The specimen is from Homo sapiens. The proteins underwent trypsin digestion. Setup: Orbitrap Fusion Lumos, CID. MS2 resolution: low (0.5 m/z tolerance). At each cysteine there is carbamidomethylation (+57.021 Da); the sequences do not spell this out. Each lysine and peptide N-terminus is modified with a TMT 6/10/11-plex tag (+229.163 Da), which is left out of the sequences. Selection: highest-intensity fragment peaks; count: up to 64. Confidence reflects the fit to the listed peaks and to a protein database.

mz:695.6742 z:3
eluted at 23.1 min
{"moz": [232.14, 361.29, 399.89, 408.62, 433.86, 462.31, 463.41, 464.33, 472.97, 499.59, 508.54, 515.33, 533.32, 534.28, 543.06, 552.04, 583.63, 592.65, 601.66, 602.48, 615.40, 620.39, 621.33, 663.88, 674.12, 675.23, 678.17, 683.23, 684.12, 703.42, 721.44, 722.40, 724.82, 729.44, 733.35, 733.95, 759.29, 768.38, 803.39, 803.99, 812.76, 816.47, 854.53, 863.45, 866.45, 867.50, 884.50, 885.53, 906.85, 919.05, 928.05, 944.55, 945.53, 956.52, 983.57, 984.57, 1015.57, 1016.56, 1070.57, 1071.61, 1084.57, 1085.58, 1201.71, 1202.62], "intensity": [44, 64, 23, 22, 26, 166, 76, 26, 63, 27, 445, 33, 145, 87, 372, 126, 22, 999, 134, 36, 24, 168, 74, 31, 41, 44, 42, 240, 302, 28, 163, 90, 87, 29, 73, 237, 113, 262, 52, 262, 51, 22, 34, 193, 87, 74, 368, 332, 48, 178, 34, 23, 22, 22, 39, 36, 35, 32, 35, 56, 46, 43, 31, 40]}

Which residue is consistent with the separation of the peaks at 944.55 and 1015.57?
The match is alanine (A): gap 71.02, residue mass 71.04.

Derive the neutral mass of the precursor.
2084.001 Da, calculated as (m/z − 1.00728) × 3.

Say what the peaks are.
y2 (232.14) | y3 (361.29) | y4 (462.31) | b8^2 (508.54) | y5-H2O (515.33) | y5 (533.32) | b9-H2O^2 (543.06) | b9^2 (552.04) | b10-H2O^2 (592.65) | b10^2 (601.66) | b3 (615.40) | y6 (620.39) | y6 iso1 (621.33) | b11^2 (683.23) | y7-H2O (703.42) | y7 (721.44) | y7 iso1 (722.40) | b5 (729.44) | b6 (816.47) | y8-H2O (866.45) | y8 (884.50) | b7 (944.55) | y9 (983.57) | b8 (1015.57) | y10 (1070.57) | b9-H2O (1084.57) | b10 (1201.71)

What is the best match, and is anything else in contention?
QQEGGSQASVYTSATEGR 99%

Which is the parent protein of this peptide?
Activating molecule in BECN1-regulated autophagy protein 1 (AMBRA1, Q9C0C7), residues 453 to 470.

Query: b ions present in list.
b3, b5, b6, b7, b8, b9, b10 and b11.

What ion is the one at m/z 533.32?
The ion y5 gives the peak at m/z 533.32; it corresponds to the last 5 residues (ATEGR), charge 1+.

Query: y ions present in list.
y2, y3, y4, y5, y6, y7, y8, y9 and y10.